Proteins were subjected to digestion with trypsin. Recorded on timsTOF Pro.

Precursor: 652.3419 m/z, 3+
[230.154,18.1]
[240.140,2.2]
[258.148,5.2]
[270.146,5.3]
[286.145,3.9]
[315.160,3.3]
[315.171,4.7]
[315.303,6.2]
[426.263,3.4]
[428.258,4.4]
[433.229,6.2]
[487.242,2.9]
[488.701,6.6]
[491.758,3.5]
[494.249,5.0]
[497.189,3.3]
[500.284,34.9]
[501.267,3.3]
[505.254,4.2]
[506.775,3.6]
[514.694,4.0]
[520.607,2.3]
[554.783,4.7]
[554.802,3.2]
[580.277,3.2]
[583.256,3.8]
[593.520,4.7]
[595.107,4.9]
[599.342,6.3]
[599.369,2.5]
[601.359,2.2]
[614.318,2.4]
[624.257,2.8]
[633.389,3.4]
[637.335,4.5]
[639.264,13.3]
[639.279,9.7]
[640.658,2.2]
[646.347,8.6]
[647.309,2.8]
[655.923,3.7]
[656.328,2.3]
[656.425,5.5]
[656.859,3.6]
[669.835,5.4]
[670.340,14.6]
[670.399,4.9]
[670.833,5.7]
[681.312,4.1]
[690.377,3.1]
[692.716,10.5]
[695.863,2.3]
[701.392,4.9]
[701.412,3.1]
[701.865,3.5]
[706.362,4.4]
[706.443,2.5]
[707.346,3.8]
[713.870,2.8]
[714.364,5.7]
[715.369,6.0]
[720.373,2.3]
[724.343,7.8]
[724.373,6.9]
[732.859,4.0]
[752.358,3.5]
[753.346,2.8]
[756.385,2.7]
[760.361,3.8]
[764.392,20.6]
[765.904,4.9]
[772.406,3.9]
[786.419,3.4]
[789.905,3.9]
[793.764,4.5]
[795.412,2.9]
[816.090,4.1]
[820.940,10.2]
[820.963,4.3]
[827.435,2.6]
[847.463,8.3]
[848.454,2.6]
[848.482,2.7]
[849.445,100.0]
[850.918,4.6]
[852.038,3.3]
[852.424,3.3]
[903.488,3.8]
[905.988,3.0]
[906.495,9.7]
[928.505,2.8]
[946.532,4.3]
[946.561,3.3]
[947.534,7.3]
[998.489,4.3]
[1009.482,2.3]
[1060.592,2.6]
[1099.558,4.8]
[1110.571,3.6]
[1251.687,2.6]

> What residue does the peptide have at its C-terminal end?
Arginine, i.e. R.

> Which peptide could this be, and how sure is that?
- [Carbamidomethyl]-SLGLTDDHIVFTVPIDR: 85%
- other: 15%

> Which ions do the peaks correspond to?
y4 500.284
y5 599.342
y7 847.463
y8 946.532
y12++ 713.870
y13++ 764.392
y14++ 820.940
y15++ 849.445
y16++ 905.988
b2 258.148
b3 315.171
b4 428.258
b9 1009.482
b9++ 505.254
b10++ 554.783
b12-H2O++ 669.835
a2 230.154
prec-H2O+++ 646.347

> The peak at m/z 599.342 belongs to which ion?
The signal at m/z 599.342 corresponds to y5, namely the last 5 residues (VPIDR), charge 1+.

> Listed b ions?
b2, b3, b4, b9 and b10.

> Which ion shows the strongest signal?
m/z 849.445 is due to y15++, that is, the last 15 residues (GLTDDHIVFTVPIDR), charge 2+.